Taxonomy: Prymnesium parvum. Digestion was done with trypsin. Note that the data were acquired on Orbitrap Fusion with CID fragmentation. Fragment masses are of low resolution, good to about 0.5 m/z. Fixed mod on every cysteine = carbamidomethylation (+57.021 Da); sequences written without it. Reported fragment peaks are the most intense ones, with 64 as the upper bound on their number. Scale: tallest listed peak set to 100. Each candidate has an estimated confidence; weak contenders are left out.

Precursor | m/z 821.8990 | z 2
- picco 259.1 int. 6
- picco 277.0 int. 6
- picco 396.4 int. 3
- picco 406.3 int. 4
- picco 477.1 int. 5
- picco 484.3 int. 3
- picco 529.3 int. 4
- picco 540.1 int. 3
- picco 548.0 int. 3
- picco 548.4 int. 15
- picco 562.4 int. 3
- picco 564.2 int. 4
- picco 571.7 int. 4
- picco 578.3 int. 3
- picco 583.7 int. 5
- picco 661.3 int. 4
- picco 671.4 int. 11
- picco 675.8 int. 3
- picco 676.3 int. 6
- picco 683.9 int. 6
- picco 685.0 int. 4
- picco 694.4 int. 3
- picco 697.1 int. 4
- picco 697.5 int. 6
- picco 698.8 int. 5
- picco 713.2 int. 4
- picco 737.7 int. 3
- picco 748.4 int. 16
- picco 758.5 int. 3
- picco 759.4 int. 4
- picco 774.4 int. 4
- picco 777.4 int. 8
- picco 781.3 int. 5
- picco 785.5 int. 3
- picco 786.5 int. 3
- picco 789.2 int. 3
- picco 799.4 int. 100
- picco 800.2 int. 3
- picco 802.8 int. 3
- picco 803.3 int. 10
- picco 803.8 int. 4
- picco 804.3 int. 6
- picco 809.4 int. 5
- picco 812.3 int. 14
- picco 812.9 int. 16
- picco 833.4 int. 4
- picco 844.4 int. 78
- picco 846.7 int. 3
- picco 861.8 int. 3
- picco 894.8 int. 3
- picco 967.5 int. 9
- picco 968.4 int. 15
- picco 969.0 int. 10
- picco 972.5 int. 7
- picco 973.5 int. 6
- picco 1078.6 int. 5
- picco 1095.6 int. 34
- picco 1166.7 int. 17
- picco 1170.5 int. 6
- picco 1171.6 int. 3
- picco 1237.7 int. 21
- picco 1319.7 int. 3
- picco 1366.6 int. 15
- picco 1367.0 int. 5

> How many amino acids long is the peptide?
15 residues long.

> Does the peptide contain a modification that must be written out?
Yes. The peptide carries the following: oxidation on M5.

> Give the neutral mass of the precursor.
Evaluating 2 × (m/z − 1.00728) gives 1641.783 Da.

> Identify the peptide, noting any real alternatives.
LPLSM[Oxidation]LQPAQAAEEE
ID confidence: high

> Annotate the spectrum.
277.0 = y(2), 477.1 = y(4), 548.4 = y(5), 676.3 = y(6), 844.4 = y(8), 972.5 = y(9), 1319.7 = y(12), 671.4 = b(6), 799.4 = b(7), 967.5 = b(9), 1095.6 = b(10), 1166.7 = b(11), 1237.7 = b(12), 1366.6 = b(13), 259.1 = y(2)-H2O, 1078.6 = b(10)-NH3, 812.9 = precursor-H2O²⁺, 973.5 = y(9)+i

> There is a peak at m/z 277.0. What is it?
The ion at m/z 277.0 is y(2), corresponding to the last 2 residues (EE), charge 1+.

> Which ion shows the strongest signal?
Peak m/z 799.4 -> b(7): the first 7 residues (LPLSMLQ), charge 1+.

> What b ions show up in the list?
b6, b7, b9, b10, b11, b12 and b13.